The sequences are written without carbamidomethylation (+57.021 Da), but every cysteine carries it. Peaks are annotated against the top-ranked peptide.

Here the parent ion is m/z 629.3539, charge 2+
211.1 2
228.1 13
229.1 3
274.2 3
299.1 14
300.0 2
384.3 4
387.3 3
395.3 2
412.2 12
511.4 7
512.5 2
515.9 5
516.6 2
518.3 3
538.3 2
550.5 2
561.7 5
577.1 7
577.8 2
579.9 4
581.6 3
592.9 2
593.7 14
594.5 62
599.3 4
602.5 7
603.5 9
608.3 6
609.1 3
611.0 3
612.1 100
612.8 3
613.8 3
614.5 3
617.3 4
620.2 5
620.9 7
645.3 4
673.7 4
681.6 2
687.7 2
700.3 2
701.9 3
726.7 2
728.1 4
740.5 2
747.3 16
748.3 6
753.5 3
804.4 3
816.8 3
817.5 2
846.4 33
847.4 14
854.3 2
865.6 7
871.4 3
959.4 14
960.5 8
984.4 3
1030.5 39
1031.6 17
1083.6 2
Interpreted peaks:
y2 +VR	274.2
y3 +I	387.3
y4 +M	518.3
y6 +ND	747.3
y7 +V	846.4
y8 +I	959.4
y9 +A	1030.5
y10++ +Q	579.9
b2 +VQ	228.1
b3 +A	299.1
b4 +I	412.2
b5 +V	511.4
b8 +NDM	871.4
b9 +I	984.4
b10 +V	1083.6
b2-NH3	211.1
b6-NH3	608.3
b8-NH3	854.3
a4	384.3
b5 M+1	512.5
b6-NH3 M+1	609.1
y6 M+1	748.3
y7 M+1	847.4
y8 M+1	960.5
y9 M+1	1031.6
Call: VQAIVNDMIVR, 99%
PTMs: none
Error: +1.7 ppm
Intensity explained: 43%
Bond coverage: 9 of 10
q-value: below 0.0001
Taxon: Eubacterium limosum
Precursor neutral mass: 1256.693 Da

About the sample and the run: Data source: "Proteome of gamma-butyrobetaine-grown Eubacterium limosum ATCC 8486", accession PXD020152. Species of origin: Eubacterium limosum. Recorded for this sample: strain: ATCC 8486; genome: CP019962.1; material: cells; treatment: gamma-butyrobetaine as growth substrate; dose: 50 mM; medium: defined anaerobic low salt medium. The proteins were cleaved with trypsin. What were the spectra measured on? Orbitrap Fusion. Fragment tolerance: 0.5 m/z.